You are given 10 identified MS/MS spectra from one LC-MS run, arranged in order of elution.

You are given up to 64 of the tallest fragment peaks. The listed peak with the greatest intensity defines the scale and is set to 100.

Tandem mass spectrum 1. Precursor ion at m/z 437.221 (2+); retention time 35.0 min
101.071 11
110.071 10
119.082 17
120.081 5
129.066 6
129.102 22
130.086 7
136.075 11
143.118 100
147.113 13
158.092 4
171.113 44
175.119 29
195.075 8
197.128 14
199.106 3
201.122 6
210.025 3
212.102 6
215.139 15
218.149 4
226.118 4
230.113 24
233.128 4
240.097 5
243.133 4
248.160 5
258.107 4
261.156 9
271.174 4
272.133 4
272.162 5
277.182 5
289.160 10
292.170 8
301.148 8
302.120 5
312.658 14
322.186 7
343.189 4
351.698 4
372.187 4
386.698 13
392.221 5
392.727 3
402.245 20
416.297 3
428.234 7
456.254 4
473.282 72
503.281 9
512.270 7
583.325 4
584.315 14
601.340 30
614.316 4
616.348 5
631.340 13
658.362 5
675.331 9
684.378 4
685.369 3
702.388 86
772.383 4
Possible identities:
* TPYTYTK 90%
Backbone bonds with an ion: 5 of 6
Labelled peaks:
101.071 11 ?
110.071 10 ?
119.082 17 ?
120.081 5 ?
129.066 6 ?
129.102 22 y1-H2O
130.086 7 y1-NH3
136.075 11 Y immonium
143.118 100 ?
147.113 13 y1
158.092 4 ?
171.113 44 a2
175.119 29 ?
195.075 8 ?
197.128 14 ?
199.106 3 b2
201.122 6 ?
210.025 3 ?
212.102 6 ?
215.139 15 ?
218.149 4 ?
226.118 4 ?
230.113 24 ?
233.128 4 ?
240.097 5 ?
243.133 4 ?
248.160 5 y2
258.107 4 ?
261.156 9 ?
271.174 4 ?
272.133 4 ?
272.162 5 ?
277.182 5 ?
289.160 10 ?
292.170 8 ?
301.148 8 ?
302.120 5 ?
312.658 14 ?
322.186 7 ?
343.189 4 ?
351.698 4 ?
372.187 4 ?
386.698 13 y6++
392.221 5 ?
392.727 3 ?
402.245 20 ?
416.297 3 ?
428.234 7 ?
456.254 4 ?
473.282 72 ?
503.281 9 ?
512.270 7 y4
583.325 4 ?
584.315 14 ?
601.340 30 ?
614.316 4 ?
616.348 5 ?
631.340 13 ?
658.362 5 ?
675.331 9 y5
684.378 4 ?
685.369 3 ?
702.388 86 ?
772.383 4 y6

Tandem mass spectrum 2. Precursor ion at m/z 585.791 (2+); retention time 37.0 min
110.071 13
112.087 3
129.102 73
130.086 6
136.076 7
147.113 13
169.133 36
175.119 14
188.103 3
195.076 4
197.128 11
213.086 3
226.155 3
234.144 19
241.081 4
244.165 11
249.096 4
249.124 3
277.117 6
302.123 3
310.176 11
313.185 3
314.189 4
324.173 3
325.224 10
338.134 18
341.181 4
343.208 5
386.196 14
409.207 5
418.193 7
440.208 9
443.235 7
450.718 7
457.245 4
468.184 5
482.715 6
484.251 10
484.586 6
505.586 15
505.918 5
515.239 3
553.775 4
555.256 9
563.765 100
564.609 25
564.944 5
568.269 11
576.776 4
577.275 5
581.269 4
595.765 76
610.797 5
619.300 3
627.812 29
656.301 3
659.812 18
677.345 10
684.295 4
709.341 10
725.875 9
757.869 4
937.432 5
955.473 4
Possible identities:
* NTDHIQLDSK 90%
Backbone bonds with an ion: 5 of 9
Labelled peaks:
110.071 13 H immonium
112.087 3 ?
129.102 73 y1-H2O
130.086 6 y1-NH3
136.076 7 ?
147.113 13 y1
169.133 36 ?
175.119 14 ?
188.103 3 a2
195.076 4 ?
197.128 11 ?
213.086 3 ?
226.155 3 ?
234.144 19 y2
241.081 4 ?
244.165 11 ?
249.096 4 ?
249.124 3 ?
277.117 6 ?
302.123 3 ?
310.176 11 ?
313.185 3 ?
314.189 4 ?
324.173 3 ?
325.224 10 ?
338.134 18 ?
341.181 4 ?
343.208 5 ?
386.196 14 ?
409.207 5 ?
418.193 7 ?
440.208 9 ?
443.235 7 ?
450.718 7 ?
457.245 4 ?
468.184 5 b4
482.715 6 ?
484.251 10 ?
484.586 6 ?
505.586 15 ?
505.918 5 ?
515.239 3 ?
553.775 4 ?
555.256 9 ?
563.765 100 ?
564.609 25 ?
564.944 5 ?
568.269 11 ?
576.776 4 p-H2O++
577.275 5 p-NH3++
581.269 4 b5
595.765 76 ?
610.797 5 ?
619.300 3 ?
627.812 29 ?
656.301 3 ?
659.812 18 ?
677.345 10 ?
684.295 4 ?
709.341 10 ?
725.875 9 ?
757.869 4 ?
937.432 5 b8
955.473 4 y8

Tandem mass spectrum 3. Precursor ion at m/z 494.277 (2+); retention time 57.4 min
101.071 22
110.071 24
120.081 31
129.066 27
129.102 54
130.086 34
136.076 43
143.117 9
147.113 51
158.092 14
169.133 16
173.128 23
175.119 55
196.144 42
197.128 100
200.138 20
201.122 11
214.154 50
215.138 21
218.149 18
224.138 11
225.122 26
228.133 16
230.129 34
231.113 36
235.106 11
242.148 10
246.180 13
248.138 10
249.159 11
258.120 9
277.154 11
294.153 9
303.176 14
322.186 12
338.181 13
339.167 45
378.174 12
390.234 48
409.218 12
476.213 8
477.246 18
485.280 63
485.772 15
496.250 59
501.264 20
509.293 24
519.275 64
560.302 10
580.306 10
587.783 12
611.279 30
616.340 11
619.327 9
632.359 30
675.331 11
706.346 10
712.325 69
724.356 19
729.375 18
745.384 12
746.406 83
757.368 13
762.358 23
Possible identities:
* QINLEGSVK 99%
Backbone bonds with an ion: 6 of 8
Labelled peaks:
101.071 22 a1
110.071 24 ?
120.081 31 ?
129.066 27 ?
129.102 54 y1-H2O
130.086 34 y1-NH3
136.076 43 ?
143.117 9 ?
147.113 51 y1
158.092 14 ?
169.133 16 ?
173.128 23 ?
175.119 55 ?
196.144 42 ?
197.128 100 ?
200.138 20 ?
201.122 11 ?
214.154 50 a2
215.138 21 ?
218.149 18 ?
224.138 11 b2-H2O
225.122 26 b2-NH3
228.133 16 ?
230.129 34 ?
231.113 36 ?
235.106 11 ?
242.148 10 b2
246.180 13 y2
248.138 10 ?
249.159 11 ?
258.120 9 ?
277.154 11 ?
294.153 9 ?
303.176 14 ?
322.186 12 ?
338.181 13 b3-H2O
339.167 45 b3-NH3
378.174 12 ?
390.234 48 y4
409.218 12 ?
476.213 8 ?
477.246 18 ?
485.280 63 ?
485.772 15 ?
496.250 59 ?
501.264 20 y5-H2O
509.293 24 ?
519.275 64 y5
560.302 10 ?
580.306 10 b5-H2O
587.783 12 ?
611.279 30 ?
616.340 11 ?
619.327 9 ?
632.359 30 y6
675.331 11 ?
706.346 10 ?
712.325 69 ?
724.356 19 b7-H2O
729.375 18 y7-NH3
745.384 12 ?
746.406 83 y7
757.368 13 ?
762.358 23 ?
Apparently also in the isolation window: QFTDSSFR/2 at m/z 494.23, with y1 175.119, y2 322.186, y3 409.218, y4 496.250, y5 611.279, y6 712.325

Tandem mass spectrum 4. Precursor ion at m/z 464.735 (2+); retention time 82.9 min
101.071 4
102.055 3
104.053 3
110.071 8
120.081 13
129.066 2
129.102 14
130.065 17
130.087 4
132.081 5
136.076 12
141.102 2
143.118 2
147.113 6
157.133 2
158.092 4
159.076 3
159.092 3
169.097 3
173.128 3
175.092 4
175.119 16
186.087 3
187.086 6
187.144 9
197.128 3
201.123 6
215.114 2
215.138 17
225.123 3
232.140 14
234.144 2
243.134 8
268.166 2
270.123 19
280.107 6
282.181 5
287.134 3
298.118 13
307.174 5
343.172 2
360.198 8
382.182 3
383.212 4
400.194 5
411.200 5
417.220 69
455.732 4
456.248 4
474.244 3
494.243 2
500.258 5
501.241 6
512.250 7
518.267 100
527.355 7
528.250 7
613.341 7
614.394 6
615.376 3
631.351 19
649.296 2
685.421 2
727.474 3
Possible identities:
* [Gln->pyro-Glu]-QWLTGQGR 99%
Backbone bonds with an ion: 6 of 7
Labelled peaks:
101.071 4 Q immonium
102.055 3 ?
104.053 3 ?
110.071 8 ?
120.081 13 ?
129.066 2 ?
129.102 14 ?
130.065 17 ?
130.087 4 ?
132.081 5 ?
136.076 12 ?
141.102 2 ?
143.118 2 ?
147.113 6 ?
157.133 2 ?
158.092 4 y1-NH3
159.076 3 TG internal
159.092 3 W immonium
169.097 3 ?
173.128 3 ?
175.092 4 ?
175.119 16 y1
186.087 3 GQ internal
187.086 6 ?
187.144 9 LT-CO internal
197.128 3 LT-H2O internal
201.123 6 ?
215.114 2 y2-NH3
215.138 17 LT internal
225.123 3 ?
232.140 14 y2
234.144 2 ?
243.134 8 ?
268.166 2 ?
270.123 19 a2
280.107 6 b2-H2O
282.181 5 ?
287.134 3 TGQ internal
298.118 13 b2
307.174 5 y6-H2O++
343.172 2 y3-NH3
360.198 8 y3
382.182 3 ?
383.212 4 ?
400.194 5 y4-NH3
411.200 5 b3
417.220 69 y4
455.732 4 p-H2O++
456.248 4 ?
474.244 3 ?
494.243 2 b4-H2O
500.258 5 y5-H2O
501.241 6 y5-NH3
512.250 7 b4
518.267 100 y5
527.355 7 ?
528.250 7 ?
613.341 7 y6-H2O
614.394 6 ?
615.376 3 ?
631.351 19 y6
649.296 2 ?
685.421 2 ?
727.474 3 ?

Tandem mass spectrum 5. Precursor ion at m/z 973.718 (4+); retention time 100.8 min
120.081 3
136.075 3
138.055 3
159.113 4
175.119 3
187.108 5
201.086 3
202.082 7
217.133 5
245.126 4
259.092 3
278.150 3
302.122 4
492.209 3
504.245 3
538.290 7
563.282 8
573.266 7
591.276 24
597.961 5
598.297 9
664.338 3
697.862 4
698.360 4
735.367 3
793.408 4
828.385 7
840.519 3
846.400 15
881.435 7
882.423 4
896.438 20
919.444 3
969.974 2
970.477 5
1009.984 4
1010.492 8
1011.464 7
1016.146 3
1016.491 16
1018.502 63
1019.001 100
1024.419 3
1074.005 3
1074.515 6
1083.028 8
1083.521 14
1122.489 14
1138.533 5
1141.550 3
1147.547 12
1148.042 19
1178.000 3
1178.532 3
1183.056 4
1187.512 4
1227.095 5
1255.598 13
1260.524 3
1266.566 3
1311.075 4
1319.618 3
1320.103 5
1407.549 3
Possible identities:
* SPSYGVPSAPPTLEGSAEEPFPGGGEGPRPGPSSEQLNR 90%
Backbone bonds with an ion: 13 of 38
Labelled peaks:
120.081 3 F immonium
136.075 3 Y immonium
138.055 3 ?
159.113 4 ?
175.119 3 y1
187.108 5 ?
201.086 3 AE internal
202.082 7 ?
217.133 5 PF-CO internal
245.126 4 PF internal
259.092 3 EE internal
278.150 3 ?
302.122 4 ?
492.209 3 b5
504.245 3 PSYGV internal
538.290 7 PPTLE internal
563.282 8 a6
573.266 7 b6-H2O
591.276 24 b6
597.961 5 y18+++
598.297 9 y18+++ isotope
664.338 3 ?
697.862 4 y13++
698.360 4 y13++ isotope
735.367 3 ?
793.408 4 ?
828.385 7 b9-H2O
840.519 3 ?
846.400 15 b9
881.435 7 ?
882.423 4 ?
896.438 20 y18++
919.444 3 ?
969.974 2 y19++
970.477 5 y19++ isotope
1009.984 4 y20-NH3++
1010.492 8 y20-NH3++ isotope
1011.464 7 ?
1016.146 3 y30+++
1016.491 16 ?
1018.502 63 y20++
1019.001 100 y20++ isotope
1024.419 3 ?
1074.005 3 y21-H2O++
1074.515 6 y21-NH3++
1083.028 8 y21++
1083.521 14 y21++ isotope
1122.489 14 ?
1138.533 5 y22-H2O++
1141.550 3 b12
1147.547 12 y22++
1148.042 19 y22++ isotope
1178.000 3 ?
1178.532 3 ?
1183.056 4 y23++
1187.512 4 ?
1227.095 5 ?
1255.598 13 ?
1260.524 3 ?
1266.566 3 ?
1311.075 4 ?
1319.618 3 y26++
1320.103 5 ?
1407.549 3 ?

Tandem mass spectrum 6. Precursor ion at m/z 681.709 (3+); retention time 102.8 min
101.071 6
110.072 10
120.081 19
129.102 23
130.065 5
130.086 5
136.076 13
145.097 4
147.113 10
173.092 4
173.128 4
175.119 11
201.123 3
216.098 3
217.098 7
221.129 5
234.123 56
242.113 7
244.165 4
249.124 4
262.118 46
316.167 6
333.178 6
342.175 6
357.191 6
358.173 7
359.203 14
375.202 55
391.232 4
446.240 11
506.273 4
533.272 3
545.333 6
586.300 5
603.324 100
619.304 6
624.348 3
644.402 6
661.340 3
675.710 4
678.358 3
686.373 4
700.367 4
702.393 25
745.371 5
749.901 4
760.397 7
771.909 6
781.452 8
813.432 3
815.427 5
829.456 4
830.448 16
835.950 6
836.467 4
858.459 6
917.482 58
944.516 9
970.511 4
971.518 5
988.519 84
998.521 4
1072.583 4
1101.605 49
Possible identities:
* ATSLKEDILQYHVVLGEK 99%
Backbone bonds with an ion: 12 of 17
Labelled peaks:
101.071 6 Q immonium
110.072 10 H immonium
120.081 19 ?
129.102 23 y1-H2O
130.065 5 ?
130.086 5 y1-NH3
136.076 13 Y immonium
145.097 4 a2
147.113 10 y1
173.092 4 b2
173.128 4 ?
175.119 11 ?
201.123 3 ?
216.098 3 ?
217.098 7 ?
221.129 5 ?
234.123 56 ?
242.113 7 b3-H2O
244.165 4 ?
249.124 4 ?
262.118 46 ?
316.167 6 ?
333.178 6 y3
342.175 6 ?
357.191 6 ?
358.173 7 ?
359.203 14 ?
375.202 55 ?
391.232 4 y7++
446.240 11 ?
506.273 4 ?
533.272 3 ?
545.333 6 y5
586.300 5 ?
603.324 100 ?
619.304 6 ?
624.348 3 y16+++
644.402 6 y6
661.340 3 ?
675.710 4 p-H2O+++
678.358 3 ?
686.373 4 ?
700.367 4 b12++
702.393 25 ?
745.371 5 b7
749.901 4 b13++
760.397 7 ?
771.909 6 y13++
781.452 8 y7
813.432 3 ?
815.427 5 ?
829.456 4 ?
830.448 16 ?
835.950 6 y14++
836.467 4 ?
858.459 6 b8
917.482 58 ?
944.516 9 y8
970.511 4 ?
971.518 5 ?
988.519 84 ?
998.521 4 ?
1072.583 4 y9
1101.605 49 ?
Apparently also in the isolation window: NFLASQVPFPSR/2 at m/z 681.86, with y1 175.119, b2 262.118, y3 359.203, b3 375.202, b4 446.240, y4 506.273, b5 533.272, y5 603.324, y6 702.393, b7 760.397, y7 830.448, y8 917.482, y9 988.519, y10 1101.605

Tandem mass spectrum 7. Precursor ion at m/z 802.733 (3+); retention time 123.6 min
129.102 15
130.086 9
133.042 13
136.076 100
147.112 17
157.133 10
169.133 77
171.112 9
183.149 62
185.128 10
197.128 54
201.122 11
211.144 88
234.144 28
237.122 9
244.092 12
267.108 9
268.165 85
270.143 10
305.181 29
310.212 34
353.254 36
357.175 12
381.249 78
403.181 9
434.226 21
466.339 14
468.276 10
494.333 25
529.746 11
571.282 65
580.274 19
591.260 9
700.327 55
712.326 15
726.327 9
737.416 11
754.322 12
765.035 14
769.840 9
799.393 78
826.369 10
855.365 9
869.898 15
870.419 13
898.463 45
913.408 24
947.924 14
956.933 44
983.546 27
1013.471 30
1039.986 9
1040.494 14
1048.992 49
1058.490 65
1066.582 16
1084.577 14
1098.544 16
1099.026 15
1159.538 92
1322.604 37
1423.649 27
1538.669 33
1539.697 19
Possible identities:
* LPVALSSSLDTYTC[Carbamidomethyl]VVEHEASK 99%
Backbone bonds with an ion: 20 of 21
Labelled peaks:
129.102 15 y1-H2O
130.086 9 y1-NH3
133.042 13 C(cam) immonium
136.076 100 Y immonium
147.112 17 y1
157.133 10 AL-CO internal
169.133 77 PV-CO internal
171.112 9 VA internal
183.149 62 a2
185.128 10 AL internal
197.128 54 PV internal
201.122 11 LS internal
211.144 88 b2
234.144 28 y2
237.122 9 ?
244.092 12 ?
267.108 9 EH internal
268.165 85 PVA internal
270.143 10 ?
305.181 29 y3
310.212 34 b3
353.254 36 a4
357.175 12 ?
381.249 78 b4
403.181 9 SSLD internal
434.226 21 y4
466.339 14 a5
468.276 10 ?
494.333 25 b5
529.746 11 y9++
571.282 65 y5
580.274 19 y10++
591.260 9 ?
700.327 55 y6
712.326 15 y12++
726.327 9 ?
737.416 11 b8-H2O
754.322 12 ?
765.035 14 y21+++
769.840 9 y13++
799.393 78 y7
826.369 10 ?
855.365 9 ?
869.898 15 y15++
870.419 13 ?
898.463 45 y8
913.408 24 y16++
947.924 14 y17-H2O++
956.933 44 y17++
983.546 27 b10
1013.471 30 y18++
1039.986 9 y19-H2O++
1040.494 14 y19-H2O++ isotope
1048.992 49 y19++
1058.490 65 y9
1066.582 16 b11-H2O
1084.577 14 b11
1098.544 16 ?
1099.026 15 ?
1159.538 92 y10
1322.604 37 y11
1423.649 27 y12
1538.669 33 y13
1539.697 19 ?

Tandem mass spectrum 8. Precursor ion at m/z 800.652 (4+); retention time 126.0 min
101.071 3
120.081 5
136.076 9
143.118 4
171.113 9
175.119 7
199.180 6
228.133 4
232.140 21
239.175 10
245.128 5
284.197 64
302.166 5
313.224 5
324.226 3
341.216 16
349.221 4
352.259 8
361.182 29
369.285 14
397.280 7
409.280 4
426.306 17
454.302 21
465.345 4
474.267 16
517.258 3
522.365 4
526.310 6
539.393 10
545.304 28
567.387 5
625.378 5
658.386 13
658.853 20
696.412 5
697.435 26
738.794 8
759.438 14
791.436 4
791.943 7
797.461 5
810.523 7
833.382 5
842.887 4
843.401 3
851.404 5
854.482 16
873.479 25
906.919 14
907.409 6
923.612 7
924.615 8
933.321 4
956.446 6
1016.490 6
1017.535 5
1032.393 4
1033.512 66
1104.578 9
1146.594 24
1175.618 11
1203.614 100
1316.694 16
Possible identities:
* FPIIVSQDC[Carbamidomethyl]GHEETAQVIASYGTAVTHIR 90%
Backbone bonds with an ion: 13 of 28
Labelled peaks:
101.071 3 Q immonium
120.081 5 F immonium
136.076 9 Y immonium
143.118 4 ?
171.113 9 ?
175.119 7 y1
199.180 6 ?
228.133 4 ?
232.140 21 ?
239.175 10 ?
245.128 5 b2
284.197 64 ?
302.166 5 ?
313.224 5 ?
324.226 3 PII internal
341.216 16 QVI internal
349.221 4 ?
352.259 8 ?
361.182 29 ?
369.285 14 ?
397.280 7 ?
409.280 4 ?
426.306 17 ?
454.302 21 ?
465.345 4 ?
474.267 16 ?
517.258 3 ?
522.365 4 ?
526.310 6 y4
539.393 10 ?
545.304 28 ?
567.387 5 ?
625.378 5 y5
658.386 13 ?
658.853 20 ?
696.412 5 y6
697.435 26 ?
738.794 8 ?
759.438 14 ?
791.436 4 ?
791.943 7 ?
797.461 5 y7
810.523 7 ?
833.382 5 ?
842.887 4 b15++
843.401 3 ?
851.404 5 ?
854.482 16 y8
873.479 25 ?
906.919 14 b16++
907.409 6 ?
923.612 7 ?
924.615 8 ?
933.321 4 ?
956.446 6 b17++
1016.490 6 ?
1017.535 5 y9
1032.393 4 ?
1033.512 66 y19-NH3++
1104.578 9 y10
1146.594 24 ?
1175.618 11 y11
1203.614 100 ?
1316.694 16 ?
Apparently also in the isolation window: LGILGLC[Carbamidomethyl]NTLAIEGR/2 at m/z 800.45, with b2 171.113, y2 232.140, b3 284.197, y3 361.182, b4 397.280, b5 454.302, y4 474.267, y5 545.304, b6 567.387, y6 658.386, y7 759.438, y8 873.479, y10 1146.594, y11 1203.614, y12 1316.694

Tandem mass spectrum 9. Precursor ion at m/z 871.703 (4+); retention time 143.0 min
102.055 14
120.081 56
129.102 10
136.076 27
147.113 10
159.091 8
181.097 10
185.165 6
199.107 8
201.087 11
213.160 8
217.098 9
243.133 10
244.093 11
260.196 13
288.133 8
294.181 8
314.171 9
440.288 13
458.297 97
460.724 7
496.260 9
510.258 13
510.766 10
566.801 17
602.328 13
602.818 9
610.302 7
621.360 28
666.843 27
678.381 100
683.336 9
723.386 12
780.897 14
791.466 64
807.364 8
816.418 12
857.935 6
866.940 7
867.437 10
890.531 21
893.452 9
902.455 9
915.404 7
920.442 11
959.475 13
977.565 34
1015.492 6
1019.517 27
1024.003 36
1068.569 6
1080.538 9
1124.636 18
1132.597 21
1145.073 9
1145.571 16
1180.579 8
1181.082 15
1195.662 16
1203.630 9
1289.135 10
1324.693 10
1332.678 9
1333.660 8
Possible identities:
* YKDREDIVIAELDATANELEAFSVLGYPTLK 99%
Backbone bonds with an ion: 24 of 30
Labelled peaks:
102.055 14 E immonium
120.081 56 F immonium
129.102 10 y1-H2O
136.076 27 Y immonium
147.113 10 y1
159.091 8 ?
181.097 10 PT-H2O internal
185.165 6 IV-CO internal
199.107 8 PT internal
201.087 11 AE internal
213.160 8 IV internal
217.098 9 ?
243.133 10 EL internal
244.093 11 NE internal
260.196 13 y2
288.133 8 ?
294.181 8 ?
314.171 9 IAE internal
440.288 13 y4-H2O
458.297 97 y4
460.724 7 b7++
496.260 9 ?
510.258 13 b8++
510.766 10 ?
566.801 17 b9++
602.328 13 b10++
602.818 9 ?
610.302 7 ?
621.360 28 y5
666.843 27 b11++
678.381 100 y6
683.336 9 ?
723.386 12 b12++
780.897 14 b13++
791.466 64 y7
807.364 8 b6
816.418 12 b14++
857.935 6 b15-H2O++
866.940 7 b15++
867.437 10 p-NH3++++
890.531 21 y8
893.452 9 b16-H2O++
902.455 9 b16++
915.404 7 ?
920.442 11 b7
959.475 13 b17++
977.565 34 y9
1015.492 6 b18-NH3++
1019.517 27 b8
1024.003 36 b18++
1068.569 6 ?
1080.538 9 b19++
1124.636 18 y10
1132.597 21 b9
1145.073 9 b20++
1145.571 16 b20++ isotope
1180.579 8 b21++
1181.082 15 b21++ isotope
1195.662 16 y11
1203.630 9 b10
1289.135 10 b23-NH3++
1324.693 10 y12
1332.678 9 b11
1333.660 8 ?

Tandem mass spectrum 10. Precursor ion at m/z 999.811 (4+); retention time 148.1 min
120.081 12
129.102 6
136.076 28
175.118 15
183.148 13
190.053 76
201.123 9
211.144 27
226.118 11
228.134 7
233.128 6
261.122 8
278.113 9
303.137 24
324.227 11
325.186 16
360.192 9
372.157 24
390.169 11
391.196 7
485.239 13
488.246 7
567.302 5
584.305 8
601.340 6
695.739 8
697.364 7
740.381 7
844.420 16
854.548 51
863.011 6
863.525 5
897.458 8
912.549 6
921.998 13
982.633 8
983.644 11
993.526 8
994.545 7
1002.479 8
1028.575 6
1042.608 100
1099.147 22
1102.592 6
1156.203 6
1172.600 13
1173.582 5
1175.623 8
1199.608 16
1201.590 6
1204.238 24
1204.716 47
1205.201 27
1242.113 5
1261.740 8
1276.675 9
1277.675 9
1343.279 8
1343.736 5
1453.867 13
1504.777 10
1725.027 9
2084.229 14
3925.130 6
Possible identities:
* [Acetyl]-M[Oxidation]LSLNNLQNIIYNPIIPYVGTITEQLKPGSLIVIR 90%
Backbone bonds with an ion: 13 of 34
Labelled peaks:
120.081 12 ?
129.102 6 ?
136.076 28 Y immonium
175.118 15 y1
183.148 13 PI-CO internal
190.053 76 b1
201.123 9 LS internal
211.144 27 PI internal
226.118 11 ?
228.134 7 LN internal
233.128 6 PY-CO internal
261.122 8 PY internal
278.113 9 YN internal
303.137 24 b2
324.227 11 PII internal
325.186 16 NPI internal
360.192 9 PYV internal
372.157 24 b3-H2O
390.169 11 b3
391.196 7 IYN internal
485.239 13 b4-H2O
488.246 7 IYNP internal
567.302 5 ?
584.305 8 ?
601.340 6 ?
695.739 8 ?
697.364 7 ?
740.381 7 ?
844.420 16 b7
854.548 51 y8
863.011 6 y16++
863.525 5 ?
897.458 8 ?
912.549 6 y17++
921.998 13 ?
982.633 8 y9
983.644 11 ?
993.526 8 ?
994.545 7 ?
1002.479 8 ?
1028.575 6 ?
1042.608 100 y19++
1099.147 22 y20++
1102.592 6 ?
1156.203 6 ?
1172.600 13 ?
1173.582 5 ?
1175.623 8 ?
1199.608 16 b10
1201.590 6 ?
1204.238 24 ?
1204.716 47 ?
1205.201 27 ?
1242.113 5 ?
1261.740 8 ?
1276.675 9 ?
1277.675 9 ?
1343.279 8 ?
1343.736 5 ?
1453.867 13 y13
1504.777 10 ?
1725.027 9 y16
2084.229 14 y19
3925.130 6 ?

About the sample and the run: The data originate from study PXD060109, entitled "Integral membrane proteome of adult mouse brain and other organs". The sample under study is from Mus musculus. Recorded for this sample: genotype: wild type; material: spleen; extract: integral membrane fraction (carbonate-extracted); time: adult. The protein sample was treated with trypsin for digestion.